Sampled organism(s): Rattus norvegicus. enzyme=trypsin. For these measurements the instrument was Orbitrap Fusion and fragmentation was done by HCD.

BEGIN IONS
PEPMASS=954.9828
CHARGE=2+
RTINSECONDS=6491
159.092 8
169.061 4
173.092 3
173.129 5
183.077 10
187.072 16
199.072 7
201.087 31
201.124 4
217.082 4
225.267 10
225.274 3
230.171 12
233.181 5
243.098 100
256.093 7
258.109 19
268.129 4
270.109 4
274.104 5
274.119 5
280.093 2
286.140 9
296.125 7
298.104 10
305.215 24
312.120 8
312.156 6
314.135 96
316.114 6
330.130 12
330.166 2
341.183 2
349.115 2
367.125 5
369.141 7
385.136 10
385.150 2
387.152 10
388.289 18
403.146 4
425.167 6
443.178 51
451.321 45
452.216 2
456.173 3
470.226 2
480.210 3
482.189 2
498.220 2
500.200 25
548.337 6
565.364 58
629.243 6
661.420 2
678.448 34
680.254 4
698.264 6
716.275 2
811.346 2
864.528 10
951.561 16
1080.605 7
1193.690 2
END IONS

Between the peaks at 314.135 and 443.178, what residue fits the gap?
Measured gap 129.043 versus residue mass 129.043: a match to glutamate (E).

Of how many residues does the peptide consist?
14 residues in total.

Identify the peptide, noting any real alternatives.
(ac)-AEAEGESLESWLNK(tmtpro) [0.99]

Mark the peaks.
y1 (451.32), y2 (565.36), y3 (678.45), y4 (864.53), y5 (951.56), y6 (1080.61), y7 (1193.69), b2 (243.10), b3 (314.14), b4 (443.18), b5 (500.20), b6 (629.24), b7 (716.28), y2-17 (548.34), y3-17 (661.42), b3-18 (296.13), b4-18 (425.17), b5-18 (482.19), b7-18 (698.26), b8-18 (811.35), a3 (286.14), internal-EG-18 (169.06), internal-EA-28 (173.09), internal-SL-28 (173.13), internal-EA-18 (183.08), internal-EG (187.07), internal-ES-18 (199.07), internal-EA (201.09), internal-SL (201.12), internal-ES (217.08), internal-GES-18 (256.09), internal-AEG (258.11), internal-GES (274.10), internal-SW (274.12), internal-EGE-18 (298.10), internal-EAE-18 (312.12), internal-ESL-18 (312.16), internal-EGE (316.11), internal-EAE (330.13), internal-ESL (330.17), internal-EAEG (387.15), internal-EGES (403.15), imm W (159.09), cleaved tag (305.22)

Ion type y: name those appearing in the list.
y1, y2, y3, y4, y5, y6 and y7.

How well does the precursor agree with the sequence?
The m/z should be 954.9791 in theory, so the error is +3.8 ppm.